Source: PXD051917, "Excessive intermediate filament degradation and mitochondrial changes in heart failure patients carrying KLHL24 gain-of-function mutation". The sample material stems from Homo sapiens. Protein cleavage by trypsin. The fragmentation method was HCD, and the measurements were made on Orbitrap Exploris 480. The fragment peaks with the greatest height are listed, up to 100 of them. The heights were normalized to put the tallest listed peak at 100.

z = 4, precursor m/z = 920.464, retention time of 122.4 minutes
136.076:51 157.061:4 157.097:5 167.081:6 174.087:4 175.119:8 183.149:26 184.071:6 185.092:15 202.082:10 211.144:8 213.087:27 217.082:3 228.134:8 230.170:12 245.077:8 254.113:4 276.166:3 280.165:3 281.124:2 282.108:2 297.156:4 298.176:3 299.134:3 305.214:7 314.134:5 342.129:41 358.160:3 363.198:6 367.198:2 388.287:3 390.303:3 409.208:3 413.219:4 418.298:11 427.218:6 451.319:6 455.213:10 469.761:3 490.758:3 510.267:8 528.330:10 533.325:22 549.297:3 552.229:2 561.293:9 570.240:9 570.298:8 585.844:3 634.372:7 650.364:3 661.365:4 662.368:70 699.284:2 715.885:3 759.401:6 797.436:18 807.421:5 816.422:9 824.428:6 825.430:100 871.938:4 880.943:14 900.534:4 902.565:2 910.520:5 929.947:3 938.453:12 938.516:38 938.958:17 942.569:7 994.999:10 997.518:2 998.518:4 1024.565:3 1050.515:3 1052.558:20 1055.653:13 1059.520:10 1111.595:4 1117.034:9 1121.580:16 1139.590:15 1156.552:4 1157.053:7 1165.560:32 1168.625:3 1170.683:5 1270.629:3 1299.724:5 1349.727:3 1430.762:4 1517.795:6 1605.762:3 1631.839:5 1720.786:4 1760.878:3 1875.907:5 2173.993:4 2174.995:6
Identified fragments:
- y1+, 175.119
- y2+, 276.166
- y3+, 363.198
- y4+, 510.267
- y5+, 942.569
- y6+, 1055.653
- y6++, 528.330
- y7+, 1170.683
- y7++, 585.844
- y8+, 1299.724
- y8++, 650.364
- y9+, 1430.762
- y9++, 715.885
- y10+, 1517.795
- y10++, 759.401
- y11+, 1631.839
- y11++, 816.422
- y12+, 1760.878
- y12++, 880.943
- y13+, 1875.907
- y13++, 938.453
- y14++, 994.999
- y15++, 1059.520
- y16++, 1117.034
- y17++, 1165.560
- y19++, 1270.629
- b1+, 418.298
- b2+, 533.325
- b3+, 662.368
- b4+, 825.430
- b5+, 938.516
- b6+, 1052.558
- b7+, 1139.590
- b9+, 1349.727
- y12-H2O++, 871.938
- y13-NH3++, 929.947
- y15-H2O++, 1050.515
- y17-H2O++, 1156.552
- y17-NH3++, 1157.053
- b4-H2O+, 807.421
- b7-H2O+, 1121.580
- a1+, 390.303
- a3+, 634.372
- a4+, 797.436
- a5+, 910.520
- a6+, 1024.565
- a7+, 1111.595
- int SP-CO, 157.097
- int SP-H2O, 167.081
- int NS-CO, 174.087
- int PL-CO, 183.149
- int NS-H2O, 184.071
- int SP, 185.092
- int NS, 202.082
- int PL, 211.144
- int PD, 213.087
- int DE-CO, 217.082
- int LN, 228.134
- int DE, 245.077
- int SPL-H2O, 280.165
- int NSP-H2O, 281.124
- int SPL, 298.176
- int NSP, 299.134
- int PDE, 342.129
- int DEI, 358.160
- int LPDE, 455.213
- int PDEID, 570.240
- int PDEIDE, 699.284
- Y immonium, 136.076
- intact tag, 305.214
- y13++ isotope, 938.958
Putative peptide: (tmtpro)-LDEYLNSPLPDEIDENSMEDIK(tmtpro)FSTR (prob. 99%)
PTMs: a TMTpro tag on the N-terminus and a TMTpro tag on K22; Molecular formula: C148[13C]14H254N34[15N]4O56S; Calculated monoisotopic mass: 3677.8268 Da; Share of listed intensity explained: 87%; Cleavages seen: 24 of 25; Taxon: Homo sapiens; Neutral mass: 3677.827 Da; Order taken from the database: P8-L9